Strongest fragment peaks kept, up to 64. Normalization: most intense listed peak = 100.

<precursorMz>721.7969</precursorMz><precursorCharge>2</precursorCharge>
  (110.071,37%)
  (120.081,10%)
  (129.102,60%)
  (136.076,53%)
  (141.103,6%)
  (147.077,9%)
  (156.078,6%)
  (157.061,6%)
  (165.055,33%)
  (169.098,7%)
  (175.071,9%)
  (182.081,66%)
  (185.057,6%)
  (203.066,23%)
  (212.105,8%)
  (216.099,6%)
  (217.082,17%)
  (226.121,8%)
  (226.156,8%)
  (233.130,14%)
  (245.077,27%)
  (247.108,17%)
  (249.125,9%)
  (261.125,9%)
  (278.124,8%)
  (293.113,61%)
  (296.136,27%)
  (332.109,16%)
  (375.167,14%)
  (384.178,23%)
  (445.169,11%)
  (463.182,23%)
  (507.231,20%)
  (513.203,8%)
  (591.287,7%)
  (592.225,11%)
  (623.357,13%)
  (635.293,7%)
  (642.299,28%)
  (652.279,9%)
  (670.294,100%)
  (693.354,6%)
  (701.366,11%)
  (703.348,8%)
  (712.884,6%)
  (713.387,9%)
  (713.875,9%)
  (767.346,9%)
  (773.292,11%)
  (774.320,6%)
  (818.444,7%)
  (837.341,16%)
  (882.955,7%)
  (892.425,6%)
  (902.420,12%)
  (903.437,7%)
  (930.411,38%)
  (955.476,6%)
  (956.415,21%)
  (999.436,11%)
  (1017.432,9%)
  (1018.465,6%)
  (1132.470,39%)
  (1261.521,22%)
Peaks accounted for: y1 +Y 182.08, y6 773.29, b3 +ASH 296.14, b5 +PN 507.23, b6 +Y 670.29, b7 +P 767.35, b7^2+ 384.18, b8 +Y 930.41, b10 +SD 1132.47, b11 +E 1261.52, y2-18 293.11, b3-18 278.12, b6-18 652.28, b9-18 999.44, a6 642.30, a8 902.42, internal-SD-28 175.07, internal-SD-18 185.06, internal-SD 203.07, internal-PN 212.11, internal-DE-28 217.08, internal-YP-28 233.13, internal-DE 245.08, internal-YP 261.13, internal-SDE 332.11, internal-PNY 375.17, internal-PYSD 463.18, internal-PYSDE 592.23, H immonium 110.07, Y immonium 136.08
Matches:
* ASHPNYPYSDEY - very high, 99%
Modified residues: none; Formula: C65H83N15O23; Precursor mass error: +0.4 ppm; Share of listed intensity explained: 67%; Cleavages seen: 7 of 11; Protein: Aldo-keto reductase family 1 member C3 (AKR1C3, P42330); Protein positions: 312-323; Species: Homo sapiens; Observed mass: 1441.579 Da; Order taken from the database: A1-H3, P4-N5, S9-D10

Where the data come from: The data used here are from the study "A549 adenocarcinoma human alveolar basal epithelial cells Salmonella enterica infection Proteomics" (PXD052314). The study's record names Escherichia coli and Homo sapiens. Recorded for this sample: strain: A549; material: cells. The peptides were measured without protease digestion. Tandem mass spectra were obtained on Orbitrap Exploris 480 by means of HCD fragmentation.